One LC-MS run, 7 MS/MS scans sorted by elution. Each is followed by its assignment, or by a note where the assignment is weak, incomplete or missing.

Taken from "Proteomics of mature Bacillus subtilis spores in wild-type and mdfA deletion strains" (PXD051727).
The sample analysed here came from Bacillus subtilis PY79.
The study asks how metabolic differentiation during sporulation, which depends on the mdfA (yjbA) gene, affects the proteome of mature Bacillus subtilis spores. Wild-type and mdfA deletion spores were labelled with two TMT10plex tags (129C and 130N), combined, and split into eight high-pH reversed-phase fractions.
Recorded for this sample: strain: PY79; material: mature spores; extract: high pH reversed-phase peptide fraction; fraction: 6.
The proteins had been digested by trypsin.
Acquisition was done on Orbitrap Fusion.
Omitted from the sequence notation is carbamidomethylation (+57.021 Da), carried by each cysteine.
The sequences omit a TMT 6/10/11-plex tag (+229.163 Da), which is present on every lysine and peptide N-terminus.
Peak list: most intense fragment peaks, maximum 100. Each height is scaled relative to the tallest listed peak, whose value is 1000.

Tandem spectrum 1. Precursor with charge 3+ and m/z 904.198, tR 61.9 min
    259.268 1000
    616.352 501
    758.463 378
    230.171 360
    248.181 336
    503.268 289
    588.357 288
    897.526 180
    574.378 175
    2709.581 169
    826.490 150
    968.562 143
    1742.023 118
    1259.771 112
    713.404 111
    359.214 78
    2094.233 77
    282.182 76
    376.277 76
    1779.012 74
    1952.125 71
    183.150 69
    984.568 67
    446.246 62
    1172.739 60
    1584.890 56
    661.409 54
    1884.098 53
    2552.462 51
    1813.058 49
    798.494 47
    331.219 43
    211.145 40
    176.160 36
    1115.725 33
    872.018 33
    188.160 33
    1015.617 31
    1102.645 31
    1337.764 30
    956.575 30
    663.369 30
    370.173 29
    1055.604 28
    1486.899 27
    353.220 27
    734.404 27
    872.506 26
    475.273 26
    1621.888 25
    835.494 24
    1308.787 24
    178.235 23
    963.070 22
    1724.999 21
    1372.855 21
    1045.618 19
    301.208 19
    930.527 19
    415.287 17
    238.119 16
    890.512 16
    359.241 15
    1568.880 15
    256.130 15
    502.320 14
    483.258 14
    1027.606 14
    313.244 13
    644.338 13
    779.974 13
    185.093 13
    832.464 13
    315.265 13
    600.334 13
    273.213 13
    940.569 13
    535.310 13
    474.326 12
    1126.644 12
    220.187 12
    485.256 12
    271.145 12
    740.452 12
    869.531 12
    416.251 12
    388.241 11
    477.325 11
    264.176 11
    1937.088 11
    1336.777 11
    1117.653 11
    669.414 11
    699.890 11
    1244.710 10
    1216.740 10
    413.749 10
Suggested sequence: ESGLPIAAPSANLSGKPSPTK isolated at M+1 - 99%
Modifications: only the fixed ones
Theoretical neutral mass: 2708.5681 Da
Matched intensity: 63%
Order not fixed by the main ion series: P9-A11
Annotation: 376.28 y1 +K, 477.33 y2 +T, 574.38 y3 +P, 661.41 y4 +S, 758.46 y5 +P, 1115.73 y6 +K, 1172.74 y7 +G, 1259.77 y8 +S, 1372.86 y9 +L, 1486.90 y10 +N, 1742.02 y13 +PSA, 1813.06 y14 +A, 1884.10 y15 +A, 2094.23 y17 +PI, 359.21 b1 +E, 446.25 b2 +S, 503.27 b3 +G, 616.35 b4 +L, 713.40 b5 +P, 826.49 b6 +I, 897.53 b7 +A, 968.56 b8 +A, 1952.13 b16, 740.45 y5-18, 1725.00 y13-17, 485.26 b3-18, 331.22 a1, 475.27 a3, 588.36 a4, 798.49 a6, 869.53 a7, 940.57 a8, 2709.58 precursor, 183.15 internal LP-28, 185.09 internal PS, 211.15 internal LP, 238.12 internal APS-18, 256.13 internal APS, 282.18 internal PIA, 353.22 internal PIAA, 370.17 internal PSAN, 415.29 internal GK, 483.26 internal PSANL, 502.32 internal SGK, 230.17 tag ion

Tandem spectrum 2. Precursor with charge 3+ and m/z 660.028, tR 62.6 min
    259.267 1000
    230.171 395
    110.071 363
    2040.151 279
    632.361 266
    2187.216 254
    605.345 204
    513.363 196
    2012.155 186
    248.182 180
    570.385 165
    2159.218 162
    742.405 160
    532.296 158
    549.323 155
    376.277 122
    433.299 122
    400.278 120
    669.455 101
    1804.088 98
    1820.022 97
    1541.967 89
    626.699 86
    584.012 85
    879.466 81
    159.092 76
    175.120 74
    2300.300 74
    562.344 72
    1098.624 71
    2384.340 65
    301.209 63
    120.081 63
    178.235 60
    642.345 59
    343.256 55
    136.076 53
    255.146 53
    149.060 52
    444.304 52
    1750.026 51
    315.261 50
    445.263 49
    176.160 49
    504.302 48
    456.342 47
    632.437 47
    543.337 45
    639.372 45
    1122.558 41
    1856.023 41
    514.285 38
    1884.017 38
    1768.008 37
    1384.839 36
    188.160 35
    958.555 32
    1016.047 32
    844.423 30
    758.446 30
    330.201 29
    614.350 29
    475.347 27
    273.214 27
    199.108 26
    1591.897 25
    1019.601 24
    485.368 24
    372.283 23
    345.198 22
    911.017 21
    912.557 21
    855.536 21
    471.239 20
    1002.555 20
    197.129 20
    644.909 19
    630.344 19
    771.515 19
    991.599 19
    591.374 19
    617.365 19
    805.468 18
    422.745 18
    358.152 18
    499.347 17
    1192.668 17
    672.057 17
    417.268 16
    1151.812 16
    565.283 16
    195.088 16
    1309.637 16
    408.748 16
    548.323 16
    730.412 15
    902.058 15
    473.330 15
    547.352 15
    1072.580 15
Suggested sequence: LINVWGADHHGYIPR isolated at M+1 - 99%
Modifications: only the fixed ones
Theoretical neutral mass: 1976.0584 Da
Matched intensity: 29%
Order not fixed by the main ion series: A7-D8, Y12-P14
Annotation: 175.12 y1 +R, 548.32 y4 +YIP, 605.35 y5 +G, 742.41 y6 +H, 879.47 y7 +H, 1122.56 y10 +GAD, 343.26 b1 +L, 456.34 b2 +I, 570.39 b3 +N, 669.46 b4 +V, 855.54 b5 +W, 912.56 b6 +G, 1098.62 b8 +AD, 255.15 y2-17, 315.26 a1, 358.15 internal HGY, 471.24 internal HGYI, 110.07 imm H, 136.08 imm Y, 159.09 imm W, 230.17 tag ion, 549.32 y4 isotope

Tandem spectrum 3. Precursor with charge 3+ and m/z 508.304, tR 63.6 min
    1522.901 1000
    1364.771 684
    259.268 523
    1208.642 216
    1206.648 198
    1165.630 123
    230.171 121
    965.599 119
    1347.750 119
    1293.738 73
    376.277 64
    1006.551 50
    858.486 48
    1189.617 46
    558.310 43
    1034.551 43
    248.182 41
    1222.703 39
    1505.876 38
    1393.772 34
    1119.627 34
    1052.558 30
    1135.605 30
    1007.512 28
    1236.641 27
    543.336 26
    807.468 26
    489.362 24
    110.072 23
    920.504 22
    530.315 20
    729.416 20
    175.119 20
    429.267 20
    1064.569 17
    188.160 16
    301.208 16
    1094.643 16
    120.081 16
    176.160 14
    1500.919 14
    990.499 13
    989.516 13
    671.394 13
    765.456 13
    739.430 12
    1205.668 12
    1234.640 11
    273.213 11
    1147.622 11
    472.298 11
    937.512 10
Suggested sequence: unassigned

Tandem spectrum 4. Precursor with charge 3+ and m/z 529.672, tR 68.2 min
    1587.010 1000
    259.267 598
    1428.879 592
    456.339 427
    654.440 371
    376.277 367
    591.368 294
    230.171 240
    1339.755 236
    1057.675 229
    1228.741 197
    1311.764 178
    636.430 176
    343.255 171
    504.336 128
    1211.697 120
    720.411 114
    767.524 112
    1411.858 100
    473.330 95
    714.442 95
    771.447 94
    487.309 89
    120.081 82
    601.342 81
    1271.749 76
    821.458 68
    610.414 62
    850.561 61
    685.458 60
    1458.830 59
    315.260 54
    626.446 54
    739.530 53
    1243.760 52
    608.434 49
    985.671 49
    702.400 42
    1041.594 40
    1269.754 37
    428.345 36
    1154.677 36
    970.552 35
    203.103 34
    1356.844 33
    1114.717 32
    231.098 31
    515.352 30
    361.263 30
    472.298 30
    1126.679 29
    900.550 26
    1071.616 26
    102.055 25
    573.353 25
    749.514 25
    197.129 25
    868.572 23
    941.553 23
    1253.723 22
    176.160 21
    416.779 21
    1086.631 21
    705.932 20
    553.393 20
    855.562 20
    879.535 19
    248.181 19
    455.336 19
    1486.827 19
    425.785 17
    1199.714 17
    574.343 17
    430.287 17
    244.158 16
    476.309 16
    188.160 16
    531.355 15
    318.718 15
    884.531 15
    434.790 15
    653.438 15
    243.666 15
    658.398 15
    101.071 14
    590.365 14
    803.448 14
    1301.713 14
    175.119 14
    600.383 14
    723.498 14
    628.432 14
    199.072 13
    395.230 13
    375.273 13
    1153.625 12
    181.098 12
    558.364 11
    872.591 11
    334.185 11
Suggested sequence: LEELGLGLRK isolated at M+1 - 90%
Modifications: only the fixed ones
Theoretical neutral mass: 1584.9969 Da
Matched intensity: 17%
Order not fixed by the main ion series: L8-R9
Annotation: 376.28 y1 +K, 872.59 y6, 985.67 y7 +L, 1114.72 y8 +E, 1243.76 y9 +E, 343.26 b1 +L, 472.30 b2 +E, 601.34 b3 +E, 771.45 b5 +LG, 884.53 b6 +L, 941.55 b7 +G, 515.35 y2-17, 628.43 y3-17, 685.46 y4-17, 855.56 y6-17, 315.26 a1, 102.06 imm E, 230.17 tag ion

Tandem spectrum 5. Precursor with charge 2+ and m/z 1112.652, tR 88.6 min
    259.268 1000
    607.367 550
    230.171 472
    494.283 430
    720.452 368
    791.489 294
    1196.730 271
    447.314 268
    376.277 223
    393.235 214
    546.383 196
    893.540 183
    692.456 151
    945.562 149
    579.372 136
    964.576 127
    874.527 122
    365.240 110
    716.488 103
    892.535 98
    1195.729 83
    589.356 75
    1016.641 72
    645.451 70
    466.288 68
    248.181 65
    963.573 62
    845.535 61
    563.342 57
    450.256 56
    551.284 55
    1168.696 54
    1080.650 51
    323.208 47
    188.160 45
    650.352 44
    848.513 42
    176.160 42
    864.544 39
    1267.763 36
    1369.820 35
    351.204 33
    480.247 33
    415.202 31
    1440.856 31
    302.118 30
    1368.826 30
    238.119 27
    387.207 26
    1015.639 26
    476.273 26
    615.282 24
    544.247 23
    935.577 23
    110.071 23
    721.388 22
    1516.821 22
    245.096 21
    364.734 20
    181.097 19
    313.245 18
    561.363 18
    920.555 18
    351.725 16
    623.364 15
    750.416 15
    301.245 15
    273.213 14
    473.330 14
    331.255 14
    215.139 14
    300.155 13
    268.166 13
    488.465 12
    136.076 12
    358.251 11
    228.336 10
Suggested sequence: YTLIATAPM(+15.99)GIEAVVAK isolated at M+2 - 99%
Modifications: oxidation on M9
Theoretical neutral mass: 2221.2798 Da
Matched intensity: 71%
Order not fixed by the main ion series: P8-M9, G10-I11
Annotation: 376.28 y1 +K, 447.31 y2 +A, 546.38 y3 +V, 645.45 y4 +V, 716.49 y5 +A, 845.54 y6 +E, 1015.64 y8 +GI, 393.24 b1 +Y, 494.28 b2 +T, 607.37 b3 +L, 720.45 b4 +I, 791.49 b5 +A, 892.54 b6 +T, 963.57 b7 +A, 1195.73 y10-64, 476.27 b2-18, 589.36 b3-18, 874.53 b6-18, 945.56 b7-18, 365.24 a1, 466.29 a2, 579.37 a3, 692.46 a4, 864.54 a6, 935.58 a7, 215.14 internal TL, 245.10 internal PM(+15.99), 300.16 internal GIE, 302.12 internal PM(+15.99)G, 415.20 internal PM(+15.99)GI, 544.25 internal PM(+15.99)GIE, 615.28 internal PM(+15.99)GIEA, 136.08 imm Y, 230.17 tag ion, 893.54 b6 isotope, 964.58 b7 isotope, 1016.64 y8 isotope, 1196.73 y10-64 isotope

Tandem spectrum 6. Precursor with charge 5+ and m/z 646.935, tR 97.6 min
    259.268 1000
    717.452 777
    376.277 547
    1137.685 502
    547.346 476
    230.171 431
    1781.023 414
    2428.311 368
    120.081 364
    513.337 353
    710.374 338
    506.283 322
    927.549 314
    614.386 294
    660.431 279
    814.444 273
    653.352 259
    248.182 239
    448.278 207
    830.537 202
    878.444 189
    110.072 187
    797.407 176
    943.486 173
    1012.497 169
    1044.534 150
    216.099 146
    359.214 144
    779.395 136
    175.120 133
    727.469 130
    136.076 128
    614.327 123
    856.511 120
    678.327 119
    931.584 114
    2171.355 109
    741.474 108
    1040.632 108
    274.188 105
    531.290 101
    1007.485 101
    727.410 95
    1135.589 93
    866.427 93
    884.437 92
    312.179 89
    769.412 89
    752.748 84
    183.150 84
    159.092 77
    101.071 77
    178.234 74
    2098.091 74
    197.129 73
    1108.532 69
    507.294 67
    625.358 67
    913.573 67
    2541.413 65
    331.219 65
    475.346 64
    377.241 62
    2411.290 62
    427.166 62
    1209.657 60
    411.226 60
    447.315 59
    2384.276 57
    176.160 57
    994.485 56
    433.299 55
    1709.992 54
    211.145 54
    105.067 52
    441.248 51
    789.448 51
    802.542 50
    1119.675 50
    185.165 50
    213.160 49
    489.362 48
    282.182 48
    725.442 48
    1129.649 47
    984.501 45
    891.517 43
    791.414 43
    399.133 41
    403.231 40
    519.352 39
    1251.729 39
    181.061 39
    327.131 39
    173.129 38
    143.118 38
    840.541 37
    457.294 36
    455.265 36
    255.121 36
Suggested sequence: EFFGSSQLSQFM(+15.99)DQTNPLAELTHK isolated at M+1 - 95%
Modifications: oxidation on M12
Theoretical neutral mass: 3228.6167 Da
Matched intensity: 40%
Order not fixed by the main ion series: L8-T15
Annotation: 376.28 y1 +K, 513.34 y2 +H, 614.39 y3 +T, 727.47 y4 +L, 856.51 y5 +E, 927.55 y6 +A, 1040.63 y7 +L, 1137.69 y8 +P, 1251.73 y9 +N, 359.21 b1 +E, 506.28 b2 +F, 653.35 b3 +F, 710.37 b4 +G, 797.41 b5 +S, 884.44 b6 +S, 1012.50 b7 +Q, 1119.68 y8-18, 779.40 b5-18, 866.43 b6-18, 994.49 b7-18, 331.22 a1, 625.36 a3, 769.41 a5, 984.50 a7, 282.18 internal PLA, 411.23 internal PLAE, 101.07 imm Q, 110.07 imm H, 120.08 imm F, 230.17 tag ion

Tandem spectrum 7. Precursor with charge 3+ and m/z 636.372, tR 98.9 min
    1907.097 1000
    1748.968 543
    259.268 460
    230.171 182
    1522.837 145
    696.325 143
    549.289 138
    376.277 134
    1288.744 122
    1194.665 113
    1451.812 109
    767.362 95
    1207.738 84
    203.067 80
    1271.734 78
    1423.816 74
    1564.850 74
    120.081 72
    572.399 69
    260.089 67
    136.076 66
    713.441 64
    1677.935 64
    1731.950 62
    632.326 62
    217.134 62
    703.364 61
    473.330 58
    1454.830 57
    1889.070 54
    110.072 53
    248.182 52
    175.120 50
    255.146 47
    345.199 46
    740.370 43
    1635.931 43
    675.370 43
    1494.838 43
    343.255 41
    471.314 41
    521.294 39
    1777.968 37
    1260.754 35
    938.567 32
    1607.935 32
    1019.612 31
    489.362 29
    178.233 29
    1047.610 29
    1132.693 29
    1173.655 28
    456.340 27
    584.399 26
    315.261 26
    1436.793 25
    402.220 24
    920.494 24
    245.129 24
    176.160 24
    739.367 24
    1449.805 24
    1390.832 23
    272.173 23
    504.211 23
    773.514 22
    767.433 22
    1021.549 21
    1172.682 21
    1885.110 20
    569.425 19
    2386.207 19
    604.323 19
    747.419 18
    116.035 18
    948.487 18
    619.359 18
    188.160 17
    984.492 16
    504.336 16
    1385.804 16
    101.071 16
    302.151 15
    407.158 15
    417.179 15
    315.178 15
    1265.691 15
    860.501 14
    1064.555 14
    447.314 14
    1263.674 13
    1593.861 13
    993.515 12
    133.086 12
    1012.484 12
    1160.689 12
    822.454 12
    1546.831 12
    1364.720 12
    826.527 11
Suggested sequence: unassigned